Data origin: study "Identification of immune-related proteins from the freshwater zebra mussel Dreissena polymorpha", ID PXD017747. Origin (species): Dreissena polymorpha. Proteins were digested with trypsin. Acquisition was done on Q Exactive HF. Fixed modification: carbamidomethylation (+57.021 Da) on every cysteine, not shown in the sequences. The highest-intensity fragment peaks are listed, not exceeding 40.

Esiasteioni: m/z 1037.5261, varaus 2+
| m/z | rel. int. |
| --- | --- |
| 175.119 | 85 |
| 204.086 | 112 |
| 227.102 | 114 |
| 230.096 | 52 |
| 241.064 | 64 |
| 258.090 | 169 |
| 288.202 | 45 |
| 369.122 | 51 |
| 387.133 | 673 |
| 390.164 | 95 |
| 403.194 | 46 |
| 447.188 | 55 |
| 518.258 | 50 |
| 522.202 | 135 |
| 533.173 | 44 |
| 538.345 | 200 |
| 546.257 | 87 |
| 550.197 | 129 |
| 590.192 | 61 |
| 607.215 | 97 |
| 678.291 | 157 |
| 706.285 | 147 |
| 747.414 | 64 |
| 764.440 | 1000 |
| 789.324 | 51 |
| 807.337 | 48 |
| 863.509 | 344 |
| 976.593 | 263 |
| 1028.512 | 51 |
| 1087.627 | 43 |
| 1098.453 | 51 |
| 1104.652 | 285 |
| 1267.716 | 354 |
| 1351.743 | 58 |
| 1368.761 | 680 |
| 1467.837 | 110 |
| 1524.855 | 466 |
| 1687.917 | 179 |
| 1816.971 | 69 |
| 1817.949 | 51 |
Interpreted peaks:
y1+ +R 175.119
y2+ +I 288.202
y4+ +HI 538.345
y6+ +PE 764.440
y7+ +V 863.509
y8+ +I 976.593
y9+ +Q 1104.652
y10+ +Y 1267.716
y11+ +T 1368.761
y12+ +V 1467.837
y13+ +G 1524.855
y14+ +Y 1687.917
y15+ +E 1816.971
b2+ +CP 258.090
b3+ +E 387.133
b4+ +Y 550.197
b5+ +G 607.215
b6+ +V 706.285
b7+ +T 807.337
b9+ +YQ 1098.453
y6-NH3+ 747.414
y9-NH3+ 1087.627
y11-NH3+ 1351.743
b3-H2O+ 369.122
b7-H2O+ 789.324
a2+ 230.096
a4+ 522.202
a6+ 678.291
precursor-H2O++ 1028.512
PE internal 227.102
PEY internal 390.164
PEYG internal 447.188
PEYGV internal 546.257
Interpretation: CPEYGVTYQIVPEHIIR
Est. probability: 0.99
Modifications: only the fixed ones; Formula: C94H144N24O27S; Theoretical neutral mass: 2073.0353 Da; Precursor error: +1.1 ppm; Intensity explained: 94%; Bonds covered: 13 of 16